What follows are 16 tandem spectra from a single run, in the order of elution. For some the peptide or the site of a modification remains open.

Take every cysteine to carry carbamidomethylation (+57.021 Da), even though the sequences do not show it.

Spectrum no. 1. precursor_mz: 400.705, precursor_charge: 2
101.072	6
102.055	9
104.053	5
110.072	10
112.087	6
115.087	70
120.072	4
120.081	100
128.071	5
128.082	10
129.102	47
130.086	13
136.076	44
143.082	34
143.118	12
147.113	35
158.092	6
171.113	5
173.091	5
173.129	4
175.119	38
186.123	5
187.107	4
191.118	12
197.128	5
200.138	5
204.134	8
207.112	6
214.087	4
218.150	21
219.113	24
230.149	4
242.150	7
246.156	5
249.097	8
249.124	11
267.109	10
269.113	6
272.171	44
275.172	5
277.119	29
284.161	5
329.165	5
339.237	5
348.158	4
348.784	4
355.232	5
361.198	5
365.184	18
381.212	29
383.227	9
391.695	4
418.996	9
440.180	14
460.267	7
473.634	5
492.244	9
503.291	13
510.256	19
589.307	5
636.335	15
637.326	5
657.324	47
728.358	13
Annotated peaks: 147.113 y1, 218.150 y2, 381.212 y3, 510.256 y4, 657.324 y5, 329.165 y5^2+, 728.358 y6, 143.082 b2, 129.102 y1-H2O, 130.086 y1-NH3, 200.138 y2-H2O, 492.244 y4-H2O, 115.087 a2, 191.118 internal AF-CO, 219.113 internal AF, 249.124 internal FE-CO, 277.119 internal FE, 440.180 internal FEY, 102.055 immonium E, 120.081 immonium F, 136.076 immonium Y
Suggested sequence: AAFEYAK isolated at M+1
Assignment confidence: 0.99
Observed mass: 799.395 Da (M+1 peak)

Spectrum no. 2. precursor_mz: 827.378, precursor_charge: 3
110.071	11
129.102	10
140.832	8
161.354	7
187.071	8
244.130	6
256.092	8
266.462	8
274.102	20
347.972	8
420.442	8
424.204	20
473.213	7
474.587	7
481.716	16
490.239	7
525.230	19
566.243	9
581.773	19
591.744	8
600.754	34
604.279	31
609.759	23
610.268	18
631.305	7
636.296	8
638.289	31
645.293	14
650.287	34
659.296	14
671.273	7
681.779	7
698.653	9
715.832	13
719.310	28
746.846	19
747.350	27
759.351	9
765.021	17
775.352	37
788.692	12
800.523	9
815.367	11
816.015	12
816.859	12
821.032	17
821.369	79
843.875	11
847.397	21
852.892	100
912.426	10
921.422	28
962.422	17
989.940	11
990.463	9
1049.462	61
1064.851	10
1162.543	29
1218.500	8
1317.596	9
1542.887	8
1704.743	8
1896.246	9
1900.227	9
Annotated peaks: 490.239 y4, 604.279 y5, 719.310 y6, 847.397 y7, 424.204 y7^2+, 962.422 y8, 481.716 y8^2+, 1049.462 y9, 525.230 y9^2+, 1162.543 y10, 581.773 y10^2+, 631.305 y11^2+, 746.846 y14^2+, 852.892 y16^2+, 921.422 y17^2+, 989.940 y18^2+, 765.021 y21^3+, 187.071 b2, 274.102 b3, 638.289 b6, 775.352 b7, 566.243 b11^2+, 1218.500 b12, 609.759 b12^2+, 1317.596 b13, 659.296 b13^2+, 715.832 b14^2+, 759.351 b15^2+, 816.859 b16^2+, 473.213 y4-NH3, 843.875 y16-H2O^2+, 912.426 y17-H2O^2+, 256.092 b3-H2O, 600.754 b12-H2O^2+, 650.287 b13-H2O^2+, 747.350 a7, 821.032 prec-H2O^3+, 821.369 prec-NH3^3+, 244.130 internal DK, 110.071 immonium H
Suggested sequence: DASLNHHPDGSSVLSDKDNNNSR isolated at M+1
Assignment confidence: 0.99
Observed mass: 2479.112 Da (M+1 peak)

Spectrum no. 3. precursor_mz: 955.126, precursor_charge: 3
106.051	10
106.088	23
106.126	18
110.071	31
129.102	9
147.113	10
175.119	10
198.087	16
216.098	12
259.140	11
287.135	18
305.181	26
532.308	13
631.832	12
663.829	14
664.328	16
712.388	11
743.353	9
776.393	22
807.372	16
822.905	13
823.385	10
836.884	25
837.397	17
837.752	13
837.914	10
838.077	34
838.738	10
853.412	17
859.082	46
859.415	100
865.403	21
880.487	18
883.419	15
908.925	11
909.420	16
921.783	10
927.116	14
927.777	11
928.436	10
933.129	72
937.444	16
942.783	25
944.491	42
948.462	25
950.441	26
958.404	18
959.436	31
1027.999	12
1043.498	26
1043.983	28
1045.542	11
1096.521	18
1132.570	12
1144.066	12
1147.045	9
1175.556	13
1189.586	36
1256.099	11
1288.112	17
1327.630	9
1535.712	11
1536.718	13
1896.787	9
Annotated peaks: 147.113 y1, 305.181 y3, 532.308 y6, 776.393 y8, 944.491 y10, 1045.542 y11, 1132.570 y12, 1189.586 y13, 663.829 y14^2+, 1027.999 y24^2+, 1096.521 y25^2+, 1147.045 y26^2+, 1175.556 y27^2+, 1288.112 y29^2+, 216.098 b3, 287.135 b4, 807.372 b9, 1535.712 b19, 836.884 b20^2+, 865.403 b21^2+, 908.925 b22^2+, 959.436 b23^2+, 1043.498 b25^2+, 129.102 y1-H2O, 880.487 y10-CH4SO, 198.087 b3-H2O, 950.441 b23-H2O^2+, 259.140 a4, 933.129 prec-CH4SO^3+, 948.462 prec-H2O^3+, 110.071 immonium H, 664.328 y14^2+ iso1, 909.420 b22^2+ iso1, 1536.718 b19 iso1
Suggested sequence: GTGAPQGTHGGAGTAGVSAHGSTPAPM(+15.99)GGISAK isolated at M+2
Assignment confidence: 0.85
Observed mass: 2862.356 Da (M+2 peak)

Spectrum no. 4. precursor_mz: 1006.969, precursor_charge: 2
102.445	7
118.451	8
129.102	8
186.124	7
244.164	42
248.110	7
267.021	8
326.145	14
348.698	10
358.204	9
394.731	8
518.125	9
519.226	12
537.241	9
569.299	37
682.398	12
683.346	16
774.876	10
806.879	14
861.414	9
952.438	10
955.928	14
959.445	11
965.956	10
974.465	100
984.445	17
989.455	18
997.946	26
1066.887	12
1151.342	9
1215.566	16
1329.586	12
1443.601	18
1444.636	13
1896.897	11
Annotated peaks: 244.164 y2, 358.204 y3, 569.299 y5, 683.346 y6, 959.445 y8, 1215.566 y10, 806.879 y13^2+, 955.928 y16^2+, 537.241 b5, 1329.586 b11, 1443.601 b12, 129.102 y1-H2O, 774.876 y13-CH4SO^2+, 519.226 b5-H2O, 861.414 b8-CH4SO, 974.465 prec-CH4SO^2+, 997.946 prec-NH3^2+, 326.145 internal NPN
Suggested sequence: TPNSHM(+15.99)LQQFENPNNPK isolated at M+1
Assignment confidence: 0.99
Taxon: Marchantia polymorpha | Observed mass: 2011.923 Da (M+1 peak)

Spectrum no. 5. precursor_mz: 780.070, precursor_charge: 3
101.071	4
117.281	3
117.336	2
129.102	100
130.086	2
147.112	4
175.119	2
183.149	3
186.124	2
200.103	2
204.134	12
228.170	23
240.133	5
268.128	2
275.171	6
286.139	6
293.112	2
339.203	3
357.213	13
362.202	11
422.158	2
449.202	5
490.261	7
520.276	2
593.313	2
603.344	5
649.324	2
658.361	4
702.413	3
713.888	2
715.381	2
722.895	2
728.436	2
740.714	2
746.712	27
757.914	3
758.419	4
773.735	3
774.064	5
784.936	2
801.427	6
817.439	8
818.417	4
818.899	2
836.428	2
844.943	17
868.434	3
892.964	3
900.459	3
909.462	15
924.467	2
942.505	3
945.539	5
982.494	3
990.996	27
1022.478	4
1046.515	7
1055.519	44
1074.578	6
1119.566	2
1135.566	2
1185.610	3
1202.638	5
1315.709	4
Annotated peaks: 147.112 y1, 204.134 y2, 275.171 y3, 362.202 y4, 490.261 y5, 603.344 y6, 702.413 y7, 817.439 y8, 945.539 y9, 1074.578 y10, 1202.638 y11, 1315.709 y12, 658.361 y12^2+, 757.914 y14^2+, 801.427 y15^2+, 844.943 y16^2+, 909.462 y17^2+, 990.996 y18^2+, 1055.519 y19^2+, 1119.566 y20^2+, 746.712 y20^3+, 228.170 b2, 357.213 b3, 520.276 b4, 649.324 b5, 1022.478 b9, 1135.566 b10, 924.467 b16^2+, 129.102 y1-H2O, 130.086 y1-NH3, 186.124 y2-H2O, 1185.610 y11-NH3, 593.313 y11-NH3^2+, 836.428 y16-NH3^2+, 900.459 y17-H2O^2+, 1046.515 y19-H2O^2+, 339.203 b3-H2O, 773.735 prec-H2O^3+, 774.064 prec-NH3^3+, 200.103 internal AQ, 293.112 internal EY, 422.158 internal EYE, 101.071 immonium Q, 758.419 y14^2+ iso1
Suggested sequence: VKEYESSAQLQEKDVIQSAGK isolated at M+1
Assignment confidence: 0.99
Observed mass: 2337.188 Da (M+1 peak)

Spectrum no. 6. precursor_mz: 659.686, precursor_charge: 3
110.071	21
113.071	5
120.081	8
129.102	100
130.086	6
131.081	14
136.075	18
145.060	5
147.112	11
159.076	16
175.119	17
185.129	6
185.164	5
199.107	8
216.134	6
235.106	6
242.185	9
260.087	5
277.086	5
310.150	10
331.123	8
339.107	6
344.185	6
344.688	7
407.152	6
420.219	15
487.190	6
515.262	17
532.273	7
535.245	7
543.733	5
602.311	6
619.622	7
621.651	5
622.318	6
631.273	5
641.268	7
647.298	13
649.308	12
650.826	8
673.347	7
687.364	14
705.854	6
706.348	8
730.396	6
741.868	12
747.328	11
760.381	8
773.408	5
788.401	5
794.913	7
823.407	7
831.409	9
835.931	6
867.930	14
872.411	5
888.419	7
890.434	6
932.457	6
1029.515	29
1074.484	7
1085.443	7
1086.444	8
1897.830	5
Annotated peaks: 175.119 y1, 532.273 y4, 647.298 y5, 760.381 y6, 831.409 y7, 932.457 y8, 1029.515 y9, 515.262 y9^2+, 673.347 y12^2+, 867.930 y15^2+, 621.651 y16^3+, 242.185 b2, 835.931 y15-CH4SO^2+
Suggested sequence: LKM(+15.99)EITSKPTALDEIDR isolated at M+1
Assignment confidence: 0.99
Taxon: Marchantia polymorpha | Observed mass: 1976.036 Da (M+1 peak)

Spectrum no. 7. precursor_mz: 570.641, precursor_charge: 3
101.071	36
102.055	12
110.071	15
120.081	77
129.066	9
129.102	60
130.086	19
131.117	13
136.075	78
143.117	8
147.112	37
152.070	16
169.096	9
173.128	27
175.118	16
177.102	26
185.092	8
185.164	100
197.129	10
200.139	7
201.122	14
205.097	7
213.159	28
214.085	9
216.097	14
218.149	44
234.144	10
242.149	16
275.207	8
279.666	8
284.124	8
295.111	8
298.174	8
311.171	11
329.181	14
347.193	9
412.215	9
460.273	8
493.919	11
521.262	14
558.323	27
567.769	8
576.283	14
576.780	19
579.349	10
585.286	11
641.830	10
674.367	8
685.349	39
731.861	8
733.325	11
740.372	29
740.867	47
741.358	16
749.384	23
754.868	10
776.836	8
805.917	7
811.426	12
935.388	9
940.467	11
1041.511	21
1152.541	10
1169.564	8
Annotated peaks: 147.112 y1, 218.149 y2, 347.193 y3, 460.273 y4, 674.367 y6, 811.426 y7, 940.467 y8, 1041.511 y9, 521.262 y9^2+, 1169.564 y10, 585.286 y10^2+, 641.830 y11^2+, 685.349 y12^2+, 749.384 y13^2+, 805.917 y14^2+, 213.159 b2, 576.283 b10^2+, 129.102 y1-H2O, 130.086 y1-NH3, 200.139 y2-H2O, 201.122 y2-NH3, 329.181 y3-H2O, 1152.541 y10-NH3, 576.780 y10-NH3^2+, 740.372 y13-H2O^2+, 740.867 y13-NH3^2+, 567.769 b10-NH3^2+, 185.164 a2, 216.097 internal QS, 242.149 internal LQ, 101.071 immonium Q, 102.055 immonium E, 110.071 immonium H
Suggested sequence: VLQSLQTEHDVLEAK
Assignment confidence: 0.99
Observed mass: 1708.901 Da | Cleavage: one end was not made by the enzyme

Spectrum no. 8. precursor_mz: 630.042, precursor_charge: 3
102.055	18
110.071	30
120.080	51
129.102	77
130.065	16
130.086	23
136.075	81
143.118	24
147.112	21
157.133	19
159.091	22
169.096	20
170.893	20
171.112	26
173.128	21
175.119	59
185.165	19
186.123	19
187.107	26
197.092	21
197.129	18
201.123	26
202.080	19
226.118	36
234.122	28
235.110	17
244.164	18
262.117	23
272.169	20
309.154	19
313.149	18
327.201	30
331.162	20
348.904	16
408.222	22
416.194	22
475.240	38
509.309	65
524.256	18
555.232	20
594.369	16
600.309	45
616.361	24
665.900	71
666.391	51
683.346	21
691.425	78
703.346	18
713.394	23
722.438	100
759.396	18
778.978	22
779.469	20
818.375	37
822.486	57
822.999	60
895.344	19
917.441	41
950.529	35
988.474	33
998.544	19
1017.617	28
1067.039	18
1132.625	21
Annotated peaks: 175.119 y1, 272.169 y2, 594.369 y5, 691.425 y6, 1017.617 y9, 509.309 y9^2+, 1132.625 y10, 616.361 y11^2+, 665.900 y12^2+, 722.438 y13^2+, 778.978 y14^2+, 822.486 y15^2+, 331.162 b4, 226.118 b3-H2O, 313.149 b4-H2O, 327.201 internal PTK
Suggested sequence: GSVSLIVVDPTKPPPKPR isolated at M+1
Assignment confidence: 0.99
Taxon: Marchantia polymorpha | Observed mass: 1887.104 Da (M+1 peak)

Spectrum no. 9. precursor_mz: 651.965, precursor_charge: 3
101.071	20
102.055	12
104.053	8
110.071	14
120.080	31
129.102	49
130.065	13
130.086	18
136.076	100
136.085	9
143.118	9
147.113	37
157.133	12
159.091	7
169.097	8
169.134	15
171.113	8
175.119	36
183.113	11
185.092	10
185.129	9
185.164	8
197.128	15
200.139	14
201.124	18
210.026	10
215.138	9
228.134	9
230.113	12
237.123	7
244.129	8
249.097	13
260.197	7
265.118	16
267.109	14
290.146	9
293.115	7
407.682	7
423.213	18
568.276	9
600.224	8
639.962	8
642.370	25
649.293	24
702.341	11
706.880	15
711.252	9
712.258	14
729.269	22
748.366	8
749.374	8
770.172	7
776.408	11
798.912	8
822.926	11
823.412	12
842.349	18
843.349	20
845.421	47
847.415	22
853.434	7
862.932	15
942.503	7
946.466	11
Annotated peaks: 147.113 y1, 649.293 y5, 748.366 y6, 845.421 y7, 423.213 y7^2+, 946.466 y8, 267.109 b2, 600.224 b4, 729.269 b5, 842.349 b6, 129.102 y1-H2O, 130.086 y1-NH3, 249.097 b2-H2O, 711.252 b5-H2O, 102.055 a1, 568.276 internal PVNEQ, 101.071 immonium Q, 104.053 immonium M, 110.071 immonium H, 136.076 immonium Y, 159.091 immonium W, 712.258 b5-H2O iso1, 749.374 y6 iso1, 843.349 b6 iso1
Suggested sequence: EHWM(+15.99)EIYTPVNEQMK isolated at M+3
Assignment confidence: 0.80
Not ruled out: EHW(+15.99)MEIYTPVNEQMK isolated at M+3 0.20
Taxon: Marchantia polymorpha | Observed mass: 1952.873 Da (M+3 peak)

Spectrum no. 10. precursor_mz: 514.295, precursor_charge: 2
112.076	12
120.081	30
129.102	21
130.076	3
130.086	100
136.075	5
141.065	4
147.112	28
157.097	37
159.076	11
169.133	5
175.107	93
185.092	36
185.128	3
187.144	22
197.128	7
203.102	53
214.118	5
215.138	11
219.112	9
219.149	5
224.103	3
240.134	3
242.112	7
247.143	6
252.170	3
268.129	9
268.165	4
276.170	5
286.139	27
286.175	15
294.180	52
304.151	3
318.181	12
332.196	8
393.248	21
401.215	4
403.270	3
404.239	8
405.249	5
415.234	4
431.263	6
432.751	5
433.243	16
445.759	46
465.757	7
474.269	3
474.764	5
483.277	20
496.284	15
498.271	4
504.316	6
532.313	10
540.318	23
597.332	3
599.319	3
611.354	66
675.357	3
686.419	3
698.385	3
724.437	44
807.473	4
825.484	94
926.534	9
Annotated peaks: 147.112 y1, 294.180 y2, 393.248 y3, 540.318 y4, 611.354 y5, 724.437 y6, 825.484 y7, 926.534 y8, 203.102 b2, 304.151 b3, 129.102 y1-H2O, 130.086 y1-NH3, 276.170 y2-H2O, 807.473 y7-H2O, 404.239 y7-H2O^2+, 185.092 b2-H2O, 286.139 b3-H2O, 175.107 a2, 185.128 internal LA, 187.144 internal TL-CO, 197.128 internal TL-H2O, 215.138 internal TL, 219.112 internal AF, 219.149 internal FV-CO, 247.143 internal FV, 268.165 internal TLA-H2O, 286.175 internal TLA, 318.181 internal AFV, 332.196 internal LAF, 431.263 internal LAFV, 433.243 internal TLAF, 120.081 immonium F
Suggested sequence: TTTLAFVFK
Assignment confidence: 0.99
Taxon: Marchantia polymorpha | Observed mass: 1026.575 Da | Cleavage: one end was not made by the enzyme

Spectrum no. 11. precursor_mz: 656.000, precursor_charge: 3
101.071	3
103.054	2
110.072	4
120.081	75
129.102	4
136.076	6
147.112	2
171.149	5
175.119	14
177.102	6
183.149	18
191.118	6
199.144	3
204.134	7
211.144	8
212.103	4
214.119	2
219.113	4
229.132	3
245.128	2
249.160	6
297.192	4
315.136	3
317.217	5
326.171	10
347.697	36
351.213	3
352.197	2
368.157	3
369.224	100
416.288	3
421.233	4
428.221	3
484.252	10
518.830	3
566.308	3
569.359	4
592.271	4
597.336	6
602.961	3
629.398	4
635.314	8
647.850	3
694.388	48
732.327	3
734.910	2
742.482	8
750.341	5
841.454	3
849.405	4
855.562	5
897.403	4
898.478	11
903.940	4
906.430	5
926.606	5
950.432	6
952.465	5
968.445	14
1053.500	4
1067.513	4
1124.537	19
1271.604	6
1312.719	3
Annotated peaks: 175.119 y1, 369.224 y3, 484.252 y4, 597.336 y5, 694.388 y6, 347.697 y6^2+, 841.454 y7, 421.233 y7^2+, 898.478 y8, 219.113 b2, 566.308 b5, 897.403 b8, 968.445 b9, 1067.513 b10, 1124.537 b11, 1271.604 b12, 351.213 y3-H2O, 352.197 y3-NH3, 950.432 b9-H2O, 191.118 a2, 183.149 internal PL-CO, 211.144 internal PL, 245.128 internal FP, 326.171 internal PID, 592.271 internal PLHED, 110.072 immonium H, 120.081 immonium F
Suggested sequence: FAPLHEDSAVGFPIDPPR isolated at M+1
Assignment confidence: 0.99
Observed mass: 1964.978 Da (M+1 peak)

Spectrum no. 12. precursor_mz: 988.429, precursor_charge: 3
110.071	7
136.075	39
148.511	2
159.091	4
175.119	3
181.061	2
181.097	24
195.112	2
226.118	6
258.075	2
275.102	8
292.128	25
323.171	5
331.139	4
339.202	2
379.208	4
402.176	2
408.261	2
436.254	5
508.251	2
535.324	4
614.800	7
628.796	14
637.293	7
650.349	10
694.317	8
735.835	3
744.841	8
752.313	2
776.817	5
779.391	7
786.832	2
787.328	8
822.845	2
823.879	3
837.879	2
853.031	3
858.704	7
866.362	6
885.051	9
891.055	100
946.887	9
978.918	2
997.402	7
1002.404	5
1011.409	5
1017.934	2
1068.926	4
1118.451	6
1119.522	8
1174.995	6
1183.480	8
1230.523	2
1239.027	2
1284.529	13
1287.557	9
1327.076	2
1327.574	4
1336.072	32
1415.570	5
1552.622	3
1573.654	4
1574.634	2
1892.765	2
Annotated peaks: 175.119 y1, 379.208 y3, 508.251 y4, 637.293 y5, 752.313 y6, 866.362 y7, 997.402 y8, 1183.480 y9, 1284.529 y10, 1415.570 y11, 1552.622 y12, 776.817 y12^2+, 1892.765 y15, 946.887 y15^2+, 1011.409 y16^2+, 1068.926 y17^2+, 1118.451 y18^2+, 1174.995 y19^2+, 1239.027 y20^2+, 1287.557 y21^2+, 858.704 y21^3+, 1336.072 y22^2+, 891.055 y22^3+, 292.128 b2, 1002.404 y16-H2O^2+, 1230.523 y20-NH3^2+, 1327.076 y22-H2O^2+, 1327.574 y22-NH3^2+, 275.102 b2-NH3, 195.112 internal PP, 226.118 internal QP, 323.171 internal QPP, 339.202 internal PQI, 436.254 internal PPQI, 535.324 internal PPQIV, 650.349 internal PPQIVD, 110.071 immonium H, 136.075 immonium Y, 159.091 immonium W
Suggested sequence: YQPPQIVDEPQDHMTWMNDEEFGR isolated at M+1
Assignment confidence: 0.99
Taxon: Marchantia polymorpha | Observed mass: 2962.265 Da (M+1 peak)

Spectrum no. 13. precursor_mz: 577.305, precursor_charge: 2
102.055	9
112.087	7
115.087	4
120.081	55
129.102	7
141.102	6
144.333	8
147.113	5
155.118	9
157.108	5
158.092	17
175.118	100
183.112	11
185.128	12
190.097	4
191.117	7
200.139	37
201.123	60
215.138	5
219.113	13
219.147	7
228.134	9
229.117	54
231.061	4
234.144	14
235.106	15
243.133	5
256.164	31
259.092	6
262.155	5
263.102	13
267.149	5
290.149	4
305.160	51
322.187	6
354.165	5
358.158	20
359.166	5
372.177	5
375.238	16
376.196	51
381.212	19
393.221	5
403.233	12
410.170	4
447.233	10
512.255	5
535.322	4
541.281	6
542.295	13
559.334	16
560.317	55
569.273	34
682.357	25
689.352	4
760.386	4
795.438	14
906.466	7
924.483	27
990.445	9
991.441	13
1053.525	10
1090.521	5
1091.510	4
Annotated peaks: 147.113 y1, 234.144 y2, 381.212 y3, 512.255 y4, 569.273 y5, 682.357 y6, 795.438 y7, 924.483 y8, 1053.525 y9, 229.117 b2, 358.158 b3, 129.102 y1-H2O, 906.466 y8-H2O, 201.123 a2, 354.165 internal EEL-H2O, 372.177 internal EEL, 102.055 immonium E, 120.081 immonium F
Suggested sequence: VEELLGMFSK isolated at M+1
Assignment confidence: 0.99
Observed mass: 1152.595 Da (M+1 peak)

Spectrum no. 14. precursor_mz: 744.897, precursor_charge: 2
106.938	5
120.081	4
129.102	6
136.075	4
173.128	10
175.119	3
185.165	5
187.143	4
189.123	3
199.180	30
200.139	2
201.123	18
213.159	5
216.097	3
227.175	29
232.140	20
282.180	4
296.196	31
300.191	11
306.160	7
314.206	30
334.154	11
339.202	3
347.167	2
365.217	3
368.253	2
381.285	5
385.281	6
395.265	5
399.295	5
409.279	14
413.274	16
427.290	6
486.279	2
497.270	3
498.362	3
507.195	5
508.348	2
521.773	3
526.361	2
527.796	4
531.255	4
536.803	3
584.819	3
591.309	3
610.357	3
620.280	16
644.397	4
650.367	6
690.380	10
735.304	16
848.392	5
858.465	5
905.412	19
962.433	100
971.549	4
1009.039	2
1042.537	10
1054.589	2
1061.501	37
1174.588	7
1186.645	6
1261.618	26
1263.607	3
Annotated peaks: 175.119 y1, 232.140 y2, 347.167 y3, 507.195 y4, 620.280 y5, 735.304 y6, 848.392 y7, 905.412 y8, 962.433 y9, 1061.501 y10, 531.255 y10^2+, 1174.588 y11, 1261.618 y12, 227.175 b2, 314.206 b3, 427.290 b4, 526.361 b5, 296.196 b3-H2O, 409.279 b4-H2O, 508.348 b5-H2O, 199.180 a2, 399.295 a4, 498.362 a5, 173.128 internal LS-CO, 185.165 internal LV-CO, 201.123 internal LS, 213.159 internal LV, 282.180 internal SLV-H2O, 300.191 internal SLV, 413.274 internal LSLV
Suggested sequence: ILSLVGGIDLCDGR isolated at M+1
Assignment confidence: 0.99
Observed mass: 1487.779 Da (M+1 peak)

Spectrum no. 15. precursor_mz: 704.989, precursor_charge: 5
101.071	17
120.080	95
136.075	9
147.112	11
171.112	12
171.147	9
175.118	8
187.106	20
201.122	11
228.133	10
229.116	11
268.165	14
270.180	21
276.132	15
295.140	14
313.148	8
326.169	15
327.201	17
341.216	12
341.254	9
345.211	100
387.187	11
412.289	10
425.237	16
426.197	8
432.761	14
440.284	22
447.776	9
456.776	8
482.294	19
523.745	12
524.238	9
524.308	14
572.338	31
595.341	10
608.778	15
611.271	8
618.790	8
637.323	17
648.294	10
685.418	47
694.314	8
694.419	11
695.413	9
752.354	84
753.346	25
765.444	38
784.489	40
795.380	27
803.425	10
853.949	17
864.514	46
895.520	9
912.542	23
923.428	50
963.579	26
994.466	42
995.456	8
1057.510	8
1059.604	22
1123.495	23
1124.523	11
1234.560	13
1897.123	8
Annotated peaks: 147.112 y1, 345.211 y3, 572.338 y5, 685.418 y6, 784.489 y7, 912.542 y8, 456.776 y8^2+, 1059.604 y9, 853.949 y15^2+, 270.180 b3, 440.284 b5, 765.444 b8, 864.514 b9, 963.579 b10, 327.201 y3-H2O, 895.520 y8-NH3, 447.776 y8-H2O^2+, 412.289 a5, 171.112 internal GL, 201.122 internal ID-CO, 228.133 internal QV, 229.116 internal ID, 268.165 internal VAP, 276.132 internal FQ, 295.140 internal FF, 313.148 internal PSQ, 326.169 internal PID, 341.216 internal QVL, 387.187 internal TGLD, 425.237 internal PIDV, 524.308 internal PIDVV, 648.294 internal PSQTSF, 101.071 immonium Q, 120.080 immonium F
Suggested sequence: VGLVAPIDVVVPPGNTGLDPSQTSFFQVLNIPTK isolated at M+1
Assignment confidence: 0.85
Observed mass: 3519.909 Da (M+1 peak)

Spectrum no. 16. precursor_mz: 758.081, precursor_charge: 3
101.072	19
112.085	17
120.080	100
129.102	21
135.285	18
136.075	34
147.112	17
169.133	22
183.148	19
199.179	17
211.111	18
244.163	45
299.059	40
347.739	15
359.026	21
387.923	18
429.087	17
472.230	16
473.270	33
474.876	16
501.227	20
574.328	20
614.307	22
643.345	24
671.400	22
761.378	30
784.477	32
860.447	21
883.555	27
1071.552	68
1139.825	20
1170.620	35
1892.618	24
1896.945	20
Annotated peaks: 147.112 y1, 244.163 y2, 671.400 y6, 784.477 y7, 1071.552 y10, 1170.620 y11, 761.378 b8, 860.447 b9, 129.102 y1-H2O, 1896.945 b19-NH3, 120.080 immonium F
Suggested sequence: FTAALGEAVQIVGDDLLVTNPK isolated at M+1
Assignment confidence: 0.90
Taxon: Marchantia polymorpha | Observed mass: 2271.221 Da (M+1 peak)

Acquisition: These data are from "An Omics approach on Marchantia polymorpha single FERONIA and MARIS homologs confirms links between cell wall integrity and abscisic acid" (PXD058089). This one is from Marchantia polymorpha. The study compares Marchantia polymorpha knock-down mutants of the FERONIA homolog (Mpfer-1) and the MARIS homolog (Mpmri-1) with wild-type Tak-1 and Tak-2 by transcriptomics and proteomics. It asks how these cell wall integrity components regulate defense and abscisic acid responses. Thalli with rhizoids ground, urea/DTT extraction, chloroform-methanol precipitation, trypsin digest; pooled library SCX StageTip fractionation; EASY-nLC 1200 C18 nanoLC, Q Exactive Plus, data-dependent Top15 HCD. The sample: run type: fraction series; material: thallus with rhizoids; pooled conditions: Tak-1, Tak-2, Mpfer-1, Mpmri-1; extract: strong cation exchange fractionation; fraction: SCX fraction 8. Protein digestion was performed with trypsin. The spectra come from Q Exactive Plus, and fragmentation was by HCD.